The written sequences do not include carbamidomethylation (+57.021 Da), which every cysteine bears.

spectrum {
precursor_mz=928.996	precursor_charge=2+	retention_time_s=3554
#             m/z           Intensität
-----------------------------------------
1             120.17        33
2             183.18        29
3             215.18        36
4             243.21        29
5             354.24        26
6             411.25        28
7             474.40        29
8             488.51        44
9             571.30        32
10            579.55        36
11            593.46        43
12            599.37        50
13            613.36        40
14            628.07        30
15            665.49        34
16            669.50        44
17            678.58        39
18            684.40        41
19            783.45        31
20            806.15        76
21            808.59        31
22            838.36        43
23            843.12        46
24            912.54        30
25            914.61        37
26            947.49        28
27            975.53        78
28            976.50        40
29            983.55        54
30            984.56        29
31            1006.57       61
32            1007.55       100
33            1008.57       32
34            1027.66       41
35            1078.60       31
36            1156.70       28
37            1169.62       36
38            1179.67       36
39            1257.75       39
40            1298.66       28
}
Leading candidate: FVPGAGATEIELANQIAR
How sure: fairly confident
PTMs: none | Elemental formula: C82H133N23O26 | Intensity explained: 14% | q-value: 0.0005 | Protein match: T-complex protein 1 subunit theta (A0A913XV80) | Location: 385-402 | Observed mass: 1855.977 Da | Residues whose order the peaks leave open: F1-V2, P3-A7, E11-R18
Fragment annotation: y(8) = 914.61, y(9) +I = 1027.66, y(10) +E = 1156.70, y(11) +T = 1257.75, y(16)++ = 806.15

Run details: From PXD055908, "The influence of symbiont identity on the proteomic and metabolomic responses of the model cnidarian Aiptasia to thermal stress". The sample under study is from Exaiptasia diaphana. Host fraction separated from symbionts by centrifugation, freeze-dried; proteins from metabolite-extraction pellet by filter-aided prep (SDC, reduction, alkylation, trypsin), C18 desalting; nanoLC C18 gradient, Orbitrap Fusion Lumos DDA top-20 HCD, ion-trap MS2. The sample: material: host tissue fraction (symbionts removed). The digest was prepared with trypsin. MS2 spectra: HCD, acquired on Orbitrap Fusion Lumos. Fragment m/z values are accurate only to about 0.5.